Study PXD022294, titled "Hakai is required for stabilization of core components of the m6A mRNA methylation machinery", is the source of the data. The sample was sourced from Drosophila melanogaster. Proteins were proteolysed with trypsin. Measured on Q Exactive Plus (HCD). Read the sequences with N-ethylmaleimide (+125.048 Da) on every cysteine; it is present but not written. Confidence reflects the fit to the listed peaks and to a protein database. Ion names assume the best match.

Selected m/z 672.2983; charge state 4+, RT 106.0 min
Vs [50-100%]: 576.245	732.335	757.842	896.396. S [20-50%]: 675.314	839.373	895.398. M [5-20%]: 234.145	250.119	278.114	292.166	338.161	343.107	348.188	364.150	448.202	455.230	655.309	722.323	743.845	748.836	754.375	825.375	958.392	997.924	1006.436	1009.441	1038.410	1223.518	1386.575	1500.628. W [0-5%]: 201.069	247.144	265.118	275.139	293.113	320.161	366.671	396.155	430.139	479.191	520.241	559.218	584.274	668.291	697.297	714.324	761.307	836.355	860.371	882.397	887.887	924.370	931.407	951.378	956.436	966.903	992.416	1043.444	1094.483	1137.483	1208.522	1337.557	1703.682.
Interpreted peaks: y2 +SK = 234.145, y3 +N = 348.188, y4 +C = 576.245, y5 +V = 675.314, y5++ = 338.161, y6 +G = 732.335, y6++ = 366.671, y7 +Y = 895.398, y7++ = 448.202, y8 +N = 1009.441, y16++ = 966.903, b2 +YK = 292.166, b3 +Y = 455.230, b4 +E = 584.274, b5 +A = 655.309, b6 +V = 754.375, b8 +SD = 956.436, b12++ = 722.323, b13++ +A = 757.842, b14++ +Y = 839.373, b15++ +N = 896.396, b17++ +YG = 1006.436, y4-NH3 = 559.218, y6-H2O = 714.324, y8-NH3 = 992.416, y16-NH3++ = 958.392, y18-NH3++ = 1043.444, b2-NH3 = 275.139, b13-H2O++ = 748.836, b15-NH3++ = 887.887, b17-NH3++ = 997.924, YN-CO internal = 250.119, YE-CO internal = 265.118, YN internal = 278.114, YE internal = 293.113, YGV internal = 320.161, CN internal = 343.107, YEA internal = 364.150, CNS internal = 430.139
What it could be:
* YKYEAVSDERDSAYNYGVCNSK | 0.99
Modifications: only the fixed ones; Chemical formula: C116H168N30O42S; Theoretical neutral mass: 2685.1653 Da; Precursor error: -0.5 ppm; Matched intensity: 84%